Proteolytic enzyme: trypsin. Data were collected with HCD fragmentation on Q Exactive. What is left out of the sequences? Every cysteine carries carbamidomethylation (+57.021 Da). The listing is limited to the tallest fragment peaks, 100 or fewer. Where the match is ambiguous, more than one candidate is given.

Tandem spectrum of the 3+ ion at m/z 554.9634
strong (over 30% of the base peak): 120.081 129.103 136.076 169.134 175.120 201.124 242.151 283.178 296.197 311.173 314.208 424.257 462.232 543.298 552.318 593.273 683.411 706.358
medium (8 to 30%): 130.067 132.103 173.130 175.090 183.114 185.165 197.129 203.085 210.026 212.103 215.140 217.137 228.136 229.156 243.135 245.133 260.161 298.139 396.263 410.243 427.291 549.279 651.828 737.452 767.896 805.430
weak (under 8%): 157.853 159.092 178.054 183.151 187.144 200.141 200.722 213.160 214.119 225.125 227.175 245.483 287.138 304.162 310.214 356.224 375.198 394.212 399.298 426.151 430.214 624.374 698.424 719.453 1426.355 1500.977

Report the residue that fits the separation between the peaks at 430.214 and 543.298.
A difference of 113.084 is observed; it matches leucine or isoleucine (L/I), residue mass 113.084.

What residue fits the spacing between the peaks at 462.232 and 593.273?
They sit 131.041 apart, and that matches methionine (M) (residue mass 131.040).

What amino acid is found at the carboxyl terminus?
It is arginine (R).

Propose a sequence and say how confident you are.
MALNIVDTVLMSAER - high, 99%

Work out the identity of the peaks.
175.120,y1
304.162,y2
375.198,y3
462.232,y4
593.273,y5
706.358,y6
805.430,y7
203.085,b2
430.214,b4
543.298,b5
287.138,y2-NH3
394.212,y7-H2O 2+
175.090,a2
549.279,precursor-NH3 3+
296.197,int(TVL-H2O)
314.208,int(TVL)